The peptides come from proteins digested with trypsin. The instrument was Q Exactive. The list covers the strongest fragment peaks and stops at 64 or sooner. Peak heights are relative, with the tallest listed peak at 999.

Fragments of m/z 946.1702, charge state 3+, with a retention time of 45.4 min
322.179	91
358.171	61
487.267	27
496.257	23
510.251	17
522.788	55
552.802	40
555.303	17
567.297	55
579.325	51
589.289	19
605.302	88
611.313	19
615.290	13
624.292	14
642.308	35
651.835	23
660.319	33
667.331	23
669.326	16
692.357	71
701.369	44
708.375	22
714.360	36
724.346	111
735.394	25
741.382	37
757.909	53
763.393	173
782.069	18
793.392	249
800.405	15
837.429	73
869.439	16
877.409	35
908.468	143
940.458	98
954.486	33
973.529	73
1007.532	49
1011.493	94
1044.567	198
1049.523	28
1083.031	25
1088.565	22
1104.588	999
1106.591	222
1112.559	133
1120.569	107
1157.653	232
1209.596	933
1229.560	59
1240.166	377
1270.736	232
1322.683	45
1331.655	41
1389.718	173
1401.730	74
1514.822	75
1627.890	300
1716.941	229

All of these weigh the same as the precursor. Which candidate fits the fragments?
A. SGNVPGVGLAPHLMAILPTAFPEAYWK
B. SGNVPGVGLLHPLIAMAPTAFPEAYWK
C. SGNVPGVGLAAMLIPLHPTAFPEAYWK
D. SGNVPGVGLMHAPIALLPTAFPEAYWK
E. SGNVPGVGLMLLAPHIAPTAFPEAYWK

Candidate D.

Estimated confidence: 99%
Assignments: b4 = 358.171, y3 = 496.257, y4 = 567.297, y10^2 = 605.302, b7 = 611.313, b15-18^2 = 692.357, b15^2 = 701.369, b16^2 = 757.909, y6 = 793.392, y7 = 940.458, y8 = 1011.493, b11 = 1049.523, y20-18^2 = 1104.588, y9 = 1112.559, b12 = 1120.569, y10 = 1209.596, y23^2 = 1240.166, y11 = 1322.683, b15 = 1401.730, b16 = 1514.822, b17 = 1627.890, y15 = 1716.941